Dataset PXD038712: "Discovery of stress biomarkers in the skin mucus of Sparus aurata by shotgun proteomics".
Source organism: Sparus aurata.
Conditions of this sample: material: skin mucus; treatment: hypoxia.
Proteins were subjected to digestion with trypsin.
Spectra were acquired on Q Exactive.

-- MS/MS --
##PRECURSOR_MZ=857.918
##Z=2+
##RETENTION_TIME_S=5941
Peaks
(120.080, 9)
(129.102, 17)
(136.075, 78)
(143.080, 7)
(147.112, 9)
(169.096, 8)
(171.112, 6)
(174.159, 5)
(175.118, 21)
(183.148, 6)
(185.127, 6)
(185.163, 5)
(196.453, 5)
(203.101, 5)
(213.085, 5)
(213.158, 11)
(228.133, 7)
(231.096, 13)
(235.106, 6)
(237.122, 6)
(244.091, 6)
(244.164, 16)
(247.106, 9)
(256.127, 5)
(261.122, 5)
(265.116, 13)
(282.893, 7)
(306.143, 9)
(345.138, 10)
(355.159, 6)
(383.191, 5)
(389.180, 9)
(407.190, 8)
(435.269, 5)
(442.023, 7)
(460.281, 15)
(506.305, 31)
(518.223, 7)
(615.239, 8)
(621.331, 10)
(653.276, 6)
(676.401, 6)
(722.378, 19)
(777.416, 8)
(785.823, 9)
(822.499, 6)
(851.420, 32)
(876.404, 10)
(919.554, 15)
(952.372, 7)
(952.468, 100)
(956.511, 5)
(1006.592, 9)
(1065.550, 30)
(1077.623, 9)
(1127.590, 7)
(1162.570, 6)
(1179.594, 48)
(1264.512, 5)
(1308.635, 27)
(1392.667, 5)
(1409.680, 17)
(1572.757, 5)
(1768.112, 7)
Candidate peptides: {"AAYTENLTETDAFIR": 0.99}
Modifications: none | Molecular formula: C75H115N19O27 | Monoisotopic mass: 1713.8210 Da | Intensity explained: 68% | Bonds covered: 12 of 14 | Protein match: Caspase-6 (CASP6, A0A671WSW7) | Organism: Sparus aurata | Order not shown by the fragments: F13-I14
Fragment ions: immonium F 120.080, immonium Y 136.075, b2 143.080, y1 175.118, int(TE-28) 203.101, int(TE-18) 213.085, int(NL) 228.133, int(TE) 231.096, int(AY) 235.106, int(YT-28) 237.122, int(EN) 244.091, int(YT-18) 247.106, int(YT) 265.116, b3 306.143, int(TEN) 345.138, b4-18 389.180, b4 407.190, y3 435.269, y4 506.305, b5-18 518.223, y5 621.331, y6 722.378, y7 851.420, y8 952.468, y9 1065.550, y10-17 1162.570, y10 1179.594, y11 1308.635, y12-17 1392.667, y12 1409.680, y13 1572.757
Another precursor seems to contribute: ALSGGGGSGSGGGGSGC[+57.0215]MVASPPLSPALPK [z=3] - y1 147.112, b2 185.127, y2 244.164, y8 822.499, y9 919.554, y10 1006.592, y11 1077.623